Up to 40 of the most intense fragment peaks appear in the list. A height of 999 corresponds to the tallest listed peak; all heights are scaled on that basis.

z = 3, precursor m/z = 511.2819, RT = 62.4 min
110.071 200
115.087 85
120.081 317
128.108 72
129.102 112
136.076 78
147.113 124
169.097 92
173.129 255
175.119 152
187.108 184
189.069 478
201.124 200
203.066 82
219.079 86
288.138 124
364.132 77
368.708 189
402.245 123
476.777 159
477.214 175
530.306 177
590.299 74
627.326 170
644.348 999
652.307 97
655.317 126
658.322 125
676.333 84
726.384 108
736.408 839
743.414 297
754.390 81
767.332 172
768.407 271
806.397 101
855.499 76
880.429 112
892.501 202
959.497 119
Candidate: VTSLTACLVNQNLR
Certainty: high
Formula: C64H114N20O21S; Theoretical neutral mass: 1530.8188 Da; Precursor mass error: +3.3 ppm; Intensity explained: 39%; Bonds covered: 8 of 13; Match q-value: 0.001; Protein match: Thy-1 membrane glycoprotein (Thy1, P01831); Residues: 22-35; Stretches of unproven order: V1-T2, S3-A6, N12-L13
Fragment assignments: y5 = 644.35, y6 = 743.41, a2 = 173.13, b2 = 201.12, y4 = 530.31, y5-NH3 = 627.33, y1 = 175.12, b7-H2O = 658.32, int. ACL = 288.14, y3 = 402.25, y8 = 959.50, y6-NH3 = 726.38, b7 = 676.33

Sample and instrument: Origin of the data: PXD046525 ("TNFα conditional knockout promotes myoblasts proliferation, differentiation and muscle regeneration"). The sample was sourced from Mus musculus. Sample details: material: primary myoblasts; genotype: floxed control (Tnf flox); time: 2 days differentiation; extract: nuclear protein fraction. Protease for the digest: trypsin. Instrument: Orbitrap Exploris 480; fragmentation: HCD.